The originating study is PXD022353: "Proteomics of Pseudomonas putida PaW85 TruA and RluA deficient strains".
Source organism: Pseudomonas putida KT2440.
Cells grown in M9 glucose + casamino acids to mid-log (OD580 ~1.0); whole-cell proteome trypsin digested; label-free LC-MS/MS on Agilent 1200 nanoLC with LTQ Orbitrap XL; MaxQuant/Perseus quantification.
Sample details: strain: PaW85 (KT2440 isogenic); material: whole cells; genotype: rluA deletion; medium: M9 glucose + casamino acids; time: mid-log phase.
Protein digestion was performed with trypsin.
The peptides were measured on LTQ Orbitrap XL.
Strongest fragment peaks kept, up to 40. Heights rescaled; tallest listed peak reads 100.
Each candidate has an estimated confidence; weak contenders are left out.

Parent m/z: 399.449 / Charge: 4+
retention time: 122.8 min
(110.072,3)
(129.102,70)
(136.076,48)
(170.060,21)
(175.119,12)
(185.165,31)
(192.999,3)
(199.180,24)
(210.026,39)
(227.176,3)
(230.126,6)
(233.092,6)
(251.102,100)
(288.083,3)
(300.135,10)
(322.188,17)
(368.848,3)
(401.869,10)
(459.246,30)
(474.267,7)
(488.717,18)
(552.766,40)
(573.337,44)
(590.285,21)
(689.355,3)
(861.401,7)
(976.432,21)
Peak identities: 175.119 [y1 +R], 322.188 [y2 +F], 459.246 [y3 +H], 230.126 [y3++], 590.285 [y4 +M], 689.355 [y5 +V], 861.401 [y7 +GD], 976.432 [y8 +D], 488.717 [y8++], 552.766 [y9++ +K], 368.848 [y9+++], 401.869 [y10+++ +V], 251.102 [a2], 288.083 [int(DGD)], 110.072 [imm. H], 136.076 [imm. Y]
Interpretation: DYIVKDGDVMHFR
Certainty: firm
Source protein: Ribosome-binding ATPase YchF (ychF, Q88PX9)
Protein positions: 351-363
Taxon: Pseudomonas putida